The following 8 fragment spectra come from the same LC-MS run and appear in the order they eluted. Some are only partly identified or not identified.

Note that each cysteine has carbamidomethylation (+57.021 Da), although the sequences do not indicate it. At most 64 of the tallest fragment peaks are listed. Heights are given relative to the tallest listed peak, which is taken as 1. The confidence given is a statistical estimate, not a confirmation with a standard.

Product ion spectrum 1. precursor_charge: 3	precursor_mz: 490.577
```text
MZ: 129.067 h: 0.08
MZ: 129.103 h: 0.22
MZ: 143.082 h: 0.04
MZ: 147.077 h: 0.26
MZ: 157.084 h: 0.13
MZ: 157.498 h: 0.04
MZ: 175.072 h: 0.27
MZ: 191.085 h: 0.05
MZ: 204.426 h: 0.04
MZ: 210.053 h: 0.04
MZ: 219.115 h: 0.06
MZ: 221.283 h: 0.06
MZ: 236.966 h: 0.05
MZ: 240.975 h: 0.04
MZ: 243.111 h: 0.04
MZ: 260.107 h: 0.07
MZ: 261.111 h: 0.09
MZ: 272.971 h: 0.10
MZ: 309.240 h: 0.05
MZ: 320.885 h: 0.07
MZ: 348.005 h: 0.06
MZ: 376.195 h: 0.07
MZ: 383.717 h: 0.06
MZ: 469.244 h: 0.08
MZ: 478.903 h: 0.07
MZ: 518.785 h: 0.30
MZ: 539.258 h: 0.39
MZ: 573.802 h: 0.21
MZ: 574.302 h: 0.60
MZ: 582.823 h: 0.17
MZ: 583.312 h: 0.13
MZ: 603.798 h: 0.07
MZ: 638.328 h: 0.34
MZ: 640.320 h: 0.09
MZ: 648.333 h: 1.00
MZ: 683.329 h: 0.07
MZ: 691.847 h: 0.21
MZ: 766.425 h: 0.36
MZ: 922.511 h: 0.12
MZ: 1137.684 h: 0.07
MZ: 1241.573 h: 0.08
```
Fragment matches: 376.195: y3+, 539.258: y4+, 638.328: y5+, 766.425: y6+, 383.717: y6++, 922.511: y8+, 518.785: y9++, 648.333: y11++, 691.847: y12++, 175.072: b2+, 573.802: y10-H2O++, 574.302: y10-NH3++, 683.329: y12-NH3++, 147.077: a2+, 243.111: internal QN, 260.107: internal MQ
Call: SSMQNGVKVYNSR - 0.99
Molecular formula: C60H100N20O21S
Protein: Sister chromatid cohesion protein DCC1 (DSCC1, Q9BVC3)
Order taken from the database: M3-Q4, G6-V7, N11-R13

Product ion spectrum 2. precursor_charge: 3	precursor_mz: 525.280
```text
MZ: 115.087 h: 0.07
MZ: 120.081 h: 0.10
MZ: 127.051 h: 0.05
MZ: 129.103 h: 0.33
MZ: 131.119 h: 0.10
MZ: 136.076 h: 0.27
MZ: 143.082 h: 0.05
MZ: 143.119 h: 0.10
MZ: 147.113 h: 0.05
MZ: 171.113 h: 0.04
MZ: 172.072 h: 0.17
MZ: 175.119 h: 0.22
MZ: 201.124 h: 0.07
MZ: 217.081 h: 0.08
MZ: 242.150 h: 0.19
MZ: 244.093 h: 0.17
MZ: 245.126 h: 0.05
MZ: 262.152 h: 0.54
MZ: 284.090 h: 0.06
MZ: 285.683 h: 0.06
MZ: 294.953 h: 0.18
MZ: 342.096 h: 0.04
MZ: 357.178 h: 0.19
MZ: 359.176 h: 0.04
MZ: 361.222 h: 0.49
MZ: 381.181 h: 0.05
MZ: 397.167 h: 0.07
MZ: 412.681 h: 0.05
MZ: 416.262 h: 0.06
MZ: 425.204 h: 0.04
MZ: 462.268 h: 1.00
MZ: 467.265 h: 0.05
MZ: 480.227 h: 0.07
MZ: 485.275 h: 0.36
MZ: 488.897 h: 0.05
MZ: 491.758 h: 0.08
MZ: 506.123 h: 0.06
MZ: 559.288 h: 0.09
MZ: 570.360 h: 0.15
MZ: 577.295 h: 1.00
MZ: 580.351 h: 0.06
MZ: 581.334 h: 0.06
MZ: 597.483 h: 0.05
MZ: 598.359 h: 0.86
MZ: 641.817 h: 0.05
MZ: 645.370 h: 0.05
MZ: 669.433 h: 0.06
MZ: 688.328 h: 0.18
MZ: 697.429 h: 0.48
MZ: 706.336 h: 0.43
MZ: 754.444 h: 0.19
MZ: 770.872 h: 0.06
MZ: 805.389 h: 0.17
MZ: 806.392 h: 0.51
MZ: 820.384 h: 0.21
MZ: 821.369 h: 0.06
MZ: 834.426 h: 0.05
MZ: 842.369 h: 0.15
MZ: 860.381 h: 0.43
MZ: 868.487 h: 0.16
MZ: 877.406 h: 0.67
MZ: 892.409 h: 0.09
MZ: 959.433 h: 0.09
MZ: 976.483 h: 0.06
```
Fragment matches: 175.119: y1+, 262.152: y2+, 361.222: y3+, 462.268: y4+, 577.295: y5+, 706.336: y6+, 820.384: y7+, 877.406: y8+, 976.483: y9+, 485.275: b4+, 598.359: b5+, 697.429: b6+, 754.444: b7+, 868.487: b8+, 245.126: y2-NH3+, 559.288: y5-H2O+, 688.328: y6-H2O+, 860.381: y8-NH3+, 480.227: y9-NH3++, 467.265: b4-H2O+, 580.351: b5-H2O+, 581.334: b5-NH3+, 570.360: a5+, 669.433: a6+, 172.072: internal GN, 201.124: internal TV, 217.081: internal DT, 244.093: internal NE, 357.178: internal LNE
Call: KLNEIVGNEDTVSR - 0.99
Molecular formula: C65H112N20O25
Protein: Replication factor C subunit 2 (RFC2, P35250)
Order taken from the database: K1-E4

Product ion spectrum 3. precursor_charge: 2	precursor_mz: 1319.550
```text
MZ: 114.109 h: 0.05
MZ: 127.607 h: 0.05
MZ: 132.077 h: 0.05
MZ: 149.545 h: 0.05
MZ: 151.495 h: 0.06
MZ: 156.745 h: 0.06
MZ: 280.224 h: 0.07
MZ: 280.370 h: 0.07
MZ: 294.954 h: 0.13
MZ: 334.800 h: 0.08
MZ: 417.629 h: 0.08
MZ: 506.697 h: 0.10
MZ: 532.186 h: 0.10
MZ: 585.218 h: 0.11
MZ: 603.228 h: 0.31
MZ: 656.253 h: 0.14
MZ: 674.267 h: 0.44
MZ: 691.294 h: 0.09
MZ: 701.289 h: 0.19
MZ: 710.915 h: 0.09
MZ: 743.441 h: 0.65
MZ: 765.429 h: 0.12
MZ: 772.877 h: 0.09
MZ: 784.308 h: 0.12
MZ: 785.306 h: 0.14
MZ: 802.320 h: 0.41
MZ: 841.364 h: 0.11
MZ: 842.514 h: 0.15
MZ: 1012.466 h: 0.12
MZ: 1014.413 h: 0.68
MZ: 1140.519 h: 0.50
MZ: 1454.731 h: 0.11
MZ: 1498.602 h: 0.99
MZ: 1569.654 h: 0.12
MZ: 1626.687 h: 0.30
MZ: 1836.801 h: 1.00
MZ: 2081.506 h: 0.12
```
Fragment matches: 701.289: y7+, 1014.413: y10+, 1498.602: y14+, 1569.654: y15+, 1836.801: y18+, 532.186: b5+, 603.228: b6+, 674.267: b7+, 802.320: b8+, 1012.466: b10+, 1140.519: b12+, 585.218: b6-H2O+, 656.253: b7-H2O+, 784.308: b8-H2O+
Call: SGEEEAAQPLGAPEEEPTDGQDASSH - 0.90
Molecular formula: C106H160N30O49
Protein: Chromosome transmission fidelity protein 18 homolog (CHTF18, Q8WVB6)
Order taken from the database: S1-E5, P9-L10, P13-E16, P17-D19, G20-H26

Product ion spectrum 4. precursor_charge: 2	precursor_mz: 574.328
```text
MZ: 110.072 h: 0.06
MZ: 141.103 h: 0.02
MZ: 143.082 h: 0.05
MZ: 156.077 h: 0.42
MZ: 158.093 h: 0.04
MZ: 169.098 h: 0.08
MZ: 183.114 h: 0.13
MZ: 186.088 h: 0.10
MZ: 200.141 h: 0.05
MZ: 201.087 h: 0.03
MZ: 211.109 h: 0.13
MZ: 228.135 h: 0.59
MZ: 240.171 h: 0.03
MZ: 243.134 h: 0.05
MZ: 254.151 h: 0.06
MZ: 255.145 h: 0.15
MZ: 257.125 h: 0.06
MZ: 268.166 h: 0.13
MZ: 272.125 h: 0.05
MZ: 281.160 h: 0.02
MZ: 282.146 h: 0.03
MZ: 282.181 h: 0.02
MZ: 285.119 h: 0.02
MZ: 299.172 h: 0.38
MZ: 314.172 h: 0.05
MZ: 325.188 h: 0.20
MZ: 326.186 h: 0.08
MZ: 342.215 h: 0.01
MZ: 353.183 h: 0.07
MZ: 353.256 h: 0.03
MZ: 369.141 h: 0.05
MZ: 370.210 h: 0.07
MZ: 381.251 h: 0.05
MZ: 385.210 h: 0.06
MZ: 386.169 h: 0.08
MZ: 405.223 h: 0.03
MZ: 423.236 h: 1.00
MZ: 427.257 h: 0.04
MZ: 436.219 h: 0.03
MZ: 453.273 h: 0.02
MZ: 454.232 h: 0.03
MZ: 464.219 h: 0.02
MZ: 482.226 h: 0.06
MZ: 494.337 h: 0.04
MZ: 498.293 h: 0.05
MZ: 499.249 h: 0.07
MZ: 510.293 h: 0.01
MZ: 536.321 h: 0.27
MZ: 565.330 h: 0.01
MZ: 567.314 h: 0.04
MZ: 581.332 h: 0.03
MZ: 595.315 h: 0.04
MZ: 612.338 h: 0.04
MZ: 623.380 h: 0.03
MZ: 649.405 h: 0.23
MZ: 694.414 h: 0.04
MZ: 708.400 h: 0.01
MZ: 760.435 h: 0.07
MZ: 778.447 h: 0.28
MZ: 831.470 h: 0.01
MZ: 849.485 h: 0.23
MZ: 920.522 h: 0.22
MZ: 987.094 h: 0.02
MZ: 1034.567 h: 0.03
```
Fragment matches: 156.077: y1+, 255.145: y2+, 326.186: y3+, 423.236: y4+, 536.321: y5+, 649.405: y6+, 778.447: y7+, 849.485: y8+, 920.522: y9+, 1034.567: y10+, 228.135: b2+, 299.172: b3+, 370.210: b4+, 499.249: b5+, 612.338: b6+, 405.223: y4-H2O+, 760.435: y7-H2O+, 831.470: y8-H2O+, 211.109: b2-NH3+, 281.160: b3-H2O+, 282.146: b3-NH3+, 353.183: b4-NH3+, 482.226: b5-NH3+, 595.315: b6-NH3+, 708.400: b7-NH3+, 200.141: a2+, 342.215: a4+, 141.103: internal PA-CO, 143.082: internal AA, 158.093: internal NA-CO, 169.098: internal PA, 186.088: internal NA, 201.087: internal AE, 243.134: internal EL, 257.125: internal NAA, 268.166: internal PAV, 272.125: internal AAE, 282.181: internal LPA, 314.172: internal AEL, 381.251: internal LPAV, 385.210: internal AAEL, 386.169: internal NAAE, 427.257: internal AELL, 453.273: internal ELLP, 110.072: imm H
Call: LNAAELLPAVH - 0.99
Molecular formula: C52H86N14O15
Protein: Sister chromatid cohesion protein DCC1 (DSCC1, Q9BVC3)
Order taken from the database: none

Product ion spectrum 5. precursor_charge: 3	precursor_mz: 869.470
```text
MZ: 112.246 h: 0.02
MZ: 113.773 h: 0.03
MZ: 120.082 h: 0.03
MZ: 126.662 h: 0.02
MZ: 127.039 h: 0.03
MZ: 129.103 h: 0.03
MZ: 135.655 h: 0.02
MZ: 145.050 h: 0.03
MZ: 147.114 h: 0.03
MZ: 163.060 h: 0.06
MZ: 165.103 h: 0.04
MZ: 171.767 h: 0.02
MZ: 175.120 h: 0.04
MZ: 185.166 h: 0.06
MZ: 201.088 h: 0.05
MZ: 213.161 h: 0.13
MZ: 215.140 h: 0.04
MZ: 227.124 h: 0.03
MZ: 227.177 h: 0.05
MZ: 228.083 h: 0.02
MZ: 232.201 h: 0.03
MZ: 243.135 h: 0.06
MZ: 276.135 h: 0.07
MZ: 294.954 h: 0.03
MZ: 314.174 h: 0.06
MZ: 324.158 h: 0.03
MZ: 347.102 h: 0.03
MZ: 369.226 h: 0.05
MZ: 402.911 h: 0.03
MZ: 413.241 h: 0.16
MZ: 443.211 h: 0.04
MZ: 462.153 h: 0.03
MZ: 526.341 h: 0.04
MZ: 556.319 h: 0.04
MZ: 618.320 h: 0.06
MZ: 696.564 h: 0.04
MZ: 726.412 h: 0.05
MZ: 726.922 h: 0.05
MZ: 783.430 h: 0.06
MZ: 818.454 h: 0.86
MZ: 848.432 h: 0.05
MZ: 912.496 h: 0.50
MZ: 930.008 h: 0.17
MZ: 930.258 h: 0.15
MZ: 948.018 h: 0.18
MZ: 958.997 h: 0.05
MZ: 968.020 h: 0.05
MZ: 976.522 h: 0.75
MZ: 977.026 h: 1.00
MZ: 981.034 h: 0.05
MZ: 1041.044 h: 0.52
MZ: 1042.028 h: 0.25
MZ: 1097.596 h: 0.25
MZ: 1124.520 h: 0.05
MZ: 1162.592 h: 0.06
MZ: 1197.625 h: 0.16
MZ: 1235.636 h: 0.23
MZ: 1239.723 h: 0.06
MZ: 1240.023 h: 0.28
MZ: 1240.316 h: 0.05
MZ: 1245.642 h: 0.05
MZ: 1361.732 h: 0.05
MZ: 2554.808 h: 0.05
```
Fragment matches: 175.120: y1+, 369.226: y3+, 556.319: y10++, 726.412: y14++, 818.454: y16++, 912.496: y18++, 948.018: y19++, 976.522: y20++, 1041.044: y21++, 1097.596: y22++, 1197.625: y24++, 213.161: b2+, 413.241: b4+, 783.430: b8+, 968.020: y20-NH3++, 1245.642: y25-NH3++, 185.166: a2+, 201.088: internal AE, 215.140: internal EL-CO, 243.135: internal EL, 314.174: internal LAE, 120.082: imm F, 977.026: y20++ 13C
Call: VLAELEGASTPSPSGVPLFTAGRPPR - 0.90
Molecular formula: C116H188N32O36
Protein: Chromosome transmission fidelity protein 18 homolog (CHTF18, Q8WVB6)
Order taken from the database: V1-L2, A3-E4, S9-T10, P11-S12, P13-V16, P17-R23

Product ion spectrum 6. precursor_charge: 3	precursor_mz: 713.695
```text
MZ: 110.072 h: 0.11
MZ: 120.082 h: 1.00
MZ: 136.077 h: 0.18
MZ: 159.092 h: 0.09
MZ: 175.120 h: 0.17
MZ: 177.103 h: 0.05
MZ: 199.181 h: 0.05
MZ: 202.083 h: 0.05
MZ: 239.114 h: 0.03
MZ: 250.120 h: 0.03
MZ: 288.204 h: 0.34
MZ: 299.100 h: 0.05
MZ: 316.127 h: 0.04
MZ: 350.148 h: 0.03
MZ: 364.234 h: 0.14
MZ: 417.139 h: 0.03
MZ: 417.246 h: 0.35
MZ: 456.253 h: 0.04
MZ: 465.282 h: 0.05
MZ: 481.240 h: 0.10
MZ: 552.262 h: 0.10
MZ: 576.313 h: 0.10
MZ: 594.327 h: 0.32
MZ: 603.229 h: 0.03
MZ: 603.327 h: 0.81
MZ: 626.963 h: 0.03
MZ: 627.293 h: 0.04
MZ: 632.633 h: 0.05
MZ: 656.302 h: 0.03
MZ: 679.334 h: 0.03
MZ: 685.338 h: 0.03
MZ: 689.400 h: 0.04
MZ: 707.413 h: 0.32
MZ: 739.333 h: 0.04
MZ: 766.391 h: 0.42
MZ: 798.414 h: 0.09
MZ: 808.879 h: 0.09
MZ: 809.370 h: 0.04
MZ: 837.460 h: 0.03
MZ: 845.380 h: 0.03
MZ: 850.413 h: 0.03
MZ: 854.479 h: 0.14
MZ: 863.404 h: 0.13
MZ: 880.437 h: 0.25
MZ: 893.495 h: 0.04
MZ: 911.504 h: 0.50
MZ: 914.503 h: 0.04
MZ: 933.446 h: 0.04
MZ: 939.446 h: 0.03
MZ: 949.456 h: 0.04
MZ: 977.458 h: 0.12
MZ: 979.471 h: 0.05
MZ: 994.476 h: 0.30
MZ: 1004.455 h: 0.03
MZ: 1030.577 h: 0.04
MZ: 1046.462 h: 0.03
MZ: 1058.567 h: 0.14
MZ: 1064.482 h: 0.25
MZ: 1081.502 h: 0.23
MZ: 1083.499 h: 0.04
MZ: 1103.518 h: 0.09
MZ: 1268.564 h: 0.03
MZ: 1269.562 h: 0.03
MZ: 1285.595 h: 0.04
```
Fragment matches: 175.120: y1+, 288.204: y2+, 417.246: y3+, 603.327: y4+, 766.391: y5+, 880.437: y6+, 994.476: y7+, 1081.502: y8+, 1285.595: y10+, 364.234: b3+, 465.282: b4+, 594.327: b5+, 707.413: b6+, 854.479: b7+, 911.504: b8+, 456.253: b8++, 1058.567: b9+, 863.404: y6-NH3+, 977.458: y7-NH3+, 1064.482: y8-NH3+, 1268.564: y10-NH3+, 576.313: b5-H2O+, 689.400: b6-H2O+, 893.495: b8-H2O+, 199.181: a2+, 1030.577: a9+, 202.083: internal SN, 239.114: internal HT, 316.127: internal WE, 350.148: internal YW, 481.240: internal IHTE, 110.072: imm H, 120.082: imm F, 136.077: imm Y, 159.092: imm W, 1269.562: y10-NH3+ 13C
Call: IIHTEIFGFSNNYWELR - 0.99
Molecular formula: C101H143N25O27
Protein: Sister chromatid cohesion protein DCC1 (DSCC1, Q9BVC3)
Order taken from the database: I1-H3

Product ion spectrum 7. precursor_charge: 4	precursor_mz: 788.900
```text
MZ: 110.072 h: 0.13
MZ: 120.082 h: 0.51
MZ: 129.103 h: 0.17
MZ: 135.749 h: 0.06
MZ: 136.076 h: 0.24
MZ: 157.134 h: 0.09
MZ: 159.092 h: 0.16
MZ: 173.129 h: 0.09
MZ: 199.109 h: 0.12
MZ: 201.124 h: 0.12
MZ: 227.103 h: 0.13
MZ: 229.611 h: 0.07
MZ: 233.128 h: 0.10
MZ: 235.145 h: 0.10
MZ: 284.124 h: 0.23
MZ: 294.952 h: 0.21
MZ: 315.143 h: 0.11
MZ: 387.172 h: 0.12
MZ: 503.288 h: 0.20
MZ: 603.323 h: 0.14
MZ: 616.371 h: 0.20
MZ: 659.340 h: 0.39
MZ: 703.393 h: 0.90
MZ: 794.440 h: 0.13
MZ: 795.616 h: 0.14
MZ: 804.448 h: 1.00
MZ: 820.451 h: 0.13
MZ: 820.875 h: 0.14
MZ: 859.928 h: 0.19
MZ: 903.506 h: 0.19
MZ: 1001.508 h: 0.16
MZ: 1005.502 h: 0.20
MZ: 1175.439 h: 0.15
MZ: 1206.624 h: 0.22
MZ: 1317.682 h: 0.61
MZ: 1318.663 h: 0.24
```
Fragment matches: 616.371: y5+, 703.393: y6+, 804.448: y7+, 903.506: y8+, 1317.682: y12+, 659.340: y12++, 503.288: b4+, 1206.624: b10+, 129.103: y1-H2O+, 859.928: b14-NH3++, 173.129: internal VT-CO, 199.109: internal PE-CO, 201.124: internal VT, 227.103: internal PE, 284.124: internal PEG, 315.143: internal WQ, 120.082: imm F, 159.092: imm W
Call: KFNLAEFQEVWQQSVPEGMVTSLDQLK with an M+1 precursor - 0.65; else KFNLAEFQEVWQQ[+0.9840]SVPEGMVTSLDQLK - 0.10; else KFNLAEFQEVWQ[+0.9840]QSVPEGMVTSLDQLK - 0.10
Protein: Sister chromatid cohesion protein DCC1 (DSCC1, Q9BVC3)

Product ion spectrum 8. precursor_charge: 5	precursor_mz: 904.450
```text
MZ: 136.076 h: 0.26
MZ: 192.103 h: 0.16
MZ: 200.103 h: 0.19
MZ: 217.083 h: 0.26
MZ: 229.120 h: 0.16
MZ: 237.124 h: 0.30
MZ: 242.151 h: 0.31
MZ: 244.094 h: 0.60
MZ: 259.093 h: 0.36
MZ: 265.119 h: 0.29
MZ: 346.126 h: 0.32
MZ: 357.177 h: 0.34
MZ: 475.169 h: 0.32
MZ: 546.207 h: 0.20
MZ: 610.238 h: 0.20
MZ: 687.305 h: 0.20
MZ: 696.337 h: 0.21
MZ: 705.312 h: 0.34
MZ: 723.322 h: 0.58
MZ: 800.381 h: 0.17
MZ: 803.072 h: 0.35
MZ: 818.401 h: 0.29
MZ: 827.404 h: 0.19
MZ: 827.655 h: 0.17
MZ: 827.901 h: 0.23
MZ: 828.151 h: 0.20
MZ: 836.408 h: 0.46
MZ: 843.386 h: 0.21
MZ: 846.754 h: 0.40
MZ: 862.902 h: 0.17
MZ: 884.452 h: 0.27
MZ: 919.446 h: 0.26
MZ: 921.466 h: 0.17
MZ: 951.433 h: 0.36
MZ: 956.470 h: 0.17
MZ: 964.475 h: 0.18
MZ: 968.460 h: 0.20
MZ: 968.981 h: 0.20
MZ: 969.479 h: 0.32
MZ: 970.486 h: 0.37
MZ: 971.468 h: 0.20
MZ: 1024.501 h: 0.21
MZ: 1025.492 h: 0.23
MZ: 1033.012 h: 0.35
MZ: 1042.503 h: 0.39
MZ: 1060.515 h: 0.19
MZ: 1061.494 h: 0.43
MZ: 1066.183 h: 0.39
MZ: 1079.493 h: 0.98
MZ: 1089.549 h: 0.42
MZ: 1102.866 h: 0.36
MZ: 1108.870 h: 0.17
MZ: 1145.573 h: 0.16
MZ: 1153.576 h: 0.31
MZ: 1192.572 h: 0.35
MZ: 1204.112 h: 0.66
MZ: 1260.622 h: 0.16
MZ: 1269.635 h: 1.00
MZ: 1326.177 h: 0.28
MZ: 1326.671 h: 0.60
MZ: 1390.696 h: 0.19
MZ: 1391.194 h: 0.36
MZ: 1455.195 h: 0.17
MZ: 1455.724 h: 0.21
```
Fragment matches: 265.119: b2+, 610.238: b5+, 723.322: b6+, 836.408: b7+, 951.433: b8+, 1079.493: b9+, 1192.572: b10+, 705.312: b6-H2O+, 818.401: b7-H2O+, 237.124: a2+, 346.126: internal TED, 357.177: internal LDQ, 475.169: internal SEEE, 136.076: imm Y
Call: YTTEDLLDQIQASEEEIMTQLQVLNACKIGGYWRILEF - 0.60

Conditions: Sample species: Homo sapiens. Acquired with HCD fragmentation.